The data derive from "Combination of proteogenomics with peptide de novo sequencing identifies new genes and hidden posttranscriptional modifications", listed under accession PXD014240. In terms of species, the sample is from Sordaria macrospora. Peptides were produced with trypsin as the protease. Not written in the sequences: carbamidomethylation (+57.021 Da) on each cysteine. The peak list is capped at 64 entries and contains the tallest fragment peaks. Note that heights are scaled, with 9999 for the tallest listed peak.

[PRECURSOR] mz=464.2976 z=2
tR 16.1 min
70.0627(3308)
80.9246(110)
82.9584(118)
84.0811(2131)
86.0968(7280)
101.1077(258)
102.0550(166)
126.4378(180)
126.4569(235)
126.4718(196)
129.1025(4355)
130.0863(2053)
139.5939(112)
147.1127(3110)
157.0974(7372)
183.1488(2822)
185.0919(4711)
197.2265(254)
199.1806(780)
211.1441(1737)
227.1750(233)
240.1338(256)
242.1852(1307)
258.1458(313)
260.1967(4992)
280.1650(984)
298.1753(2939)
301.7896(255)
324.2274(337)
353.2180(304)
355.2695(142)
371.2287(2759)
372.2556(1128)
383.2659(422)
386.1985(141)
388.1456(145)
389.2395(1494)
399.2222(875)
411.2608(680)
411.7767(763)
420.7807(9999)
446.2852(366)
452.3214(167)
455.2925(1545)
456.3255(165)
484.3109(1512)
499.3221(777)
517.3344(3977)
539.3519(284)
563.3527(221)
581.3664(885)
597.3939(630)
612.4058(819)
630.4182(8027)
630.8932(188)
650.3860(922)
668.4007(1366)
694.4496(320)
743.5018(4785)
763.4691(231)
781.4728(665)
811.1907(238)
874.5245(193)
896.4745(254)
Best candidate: SPIIKELK (confidence 0.99)
Modifications: none | Elemental formula: C43H78N10O12 | Calculated mass: 926.5801 Da | Mass error: +0.6 ppm | Bonds covered: 7 of 7 | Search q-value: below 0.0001 | Species: Sordaria macrospora | Order taken from the database: none
Fragment matches:
ion	m/z
Imm-K-17	84.0811
Imm-L/I	86.0968
Imm-K	101.1077
Imm-E	102.0550
y1-18	129.1025
y1-17	130.0863
y1	147.1127
a2	157.0974
internal PI-28	183.1488
b2	185.0919
internal II-28	199.1806
internal PI	211.1441
internal II	227.1750
internal KE-18	240.1338
y2-18	242.1852
internal KE	258.1458
y2	260.1967
b3-18	280.1650
b3	298.1753
internal PII	324.2274
internal IIK	355.2695
y3-18	371.2287
y6^2	372.2556
a4	383.2659
y3	389.2395
b4	411.2608
y7-18^2	411.7767
y7^2	420.7807
internal PIIK	452.3214
parent-18^2	455.2925
internal IIKE	484.3109
y4-18	499.3221
y4	517.3344
b5	539.3519
internal PIIKE	581.3664
y5-18	612.4058
y5	630.4182
b6-18	650.3860
b6	668.4007
internal PIIKEL	694.4496
y6	743.5018
b7-18	763.4691